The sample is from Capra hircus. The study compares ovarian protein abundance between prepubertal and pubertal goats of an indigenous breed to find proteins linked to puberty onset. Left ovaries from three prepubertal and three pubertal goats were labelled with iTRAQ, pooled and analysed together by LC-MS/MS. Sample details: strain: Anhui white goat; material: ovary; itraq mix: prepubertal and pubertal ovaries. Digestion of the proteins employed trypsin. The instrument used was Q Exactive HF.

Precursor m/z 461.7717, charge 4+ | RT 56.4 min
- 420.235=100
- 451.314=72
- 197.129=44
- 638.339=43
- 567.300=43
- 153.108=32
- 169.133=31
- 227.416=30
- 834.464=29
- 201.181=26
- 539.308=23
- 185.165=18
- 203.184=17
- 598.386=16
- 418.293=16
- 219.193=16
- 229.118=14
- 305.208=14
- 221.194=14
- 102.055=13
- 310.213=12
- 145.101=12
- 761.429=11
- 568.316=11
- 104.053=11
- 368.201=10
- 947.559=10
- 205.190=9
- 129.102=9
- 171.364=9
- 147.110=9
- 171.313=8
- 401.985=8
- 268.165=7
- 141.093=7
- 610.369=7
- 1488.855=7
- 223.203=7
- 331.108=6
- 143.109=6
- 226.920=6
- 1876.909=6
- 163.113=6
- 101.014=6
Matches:
1. (itraq8)-DFAPVIVEAFK(itraq8), confident, 99%
Chemical formula: C74[13C]14H138N18[15N]2O22
Mass error: -6.9 ppm
Explained intensity: 57%
Bond coverage: 7 of 10
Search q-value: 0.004
Assignments:
- 420.235=100 <b1>
- 451.314=72 <y1>
- 197.129=44 <int(PV)>
- 638.339=43 <b3>
- 567.300=43 <b2>
- 153.108=32 <?>
- 169.133=31 <int(PV-CO)>
- 227.416=30 <?>
- 834.464=29 <b5>
- 201.181=26 <?>
- 539.308=23 <a2>
- 185.165=18 <?>
- 203.184=17 <?>
- 598.386=16 <y2>
- 418.293=16 <?>
- 219.193=16 <?>
- 229.118=14 <int(VE)>
- 305.208=14 <intact tag>
- 221.194=14 <?>
- 102.055=13 <Imm-E>
- 310.213=12 <?>
- 145.101=12 <?>
- 761.429=11 <?>
- 568.316=11 <?>
- 104.053=11 <?>
- 368.201=10 <?>
- 947.559=10 <b6>
- 205.190=9 <?>
- 129.102=9 <?>
- 171.364=9 <?>
- 147.110=9 <?>
- 171.313=8 <?>
- 401.985=8 <?>
- 268.165=7 <int(APV)>
- 141.093=7 <?>
- 610.369=7 <?>
- 1488.855=7 <?>
- 223.203=7 <?>
- 331.108=6 <?>
- 143.109=6 <?>
- 226.920=6 <?>
- 1876.909=6 <?>
- 163.113=6 <?>
- 101.014=6 <?>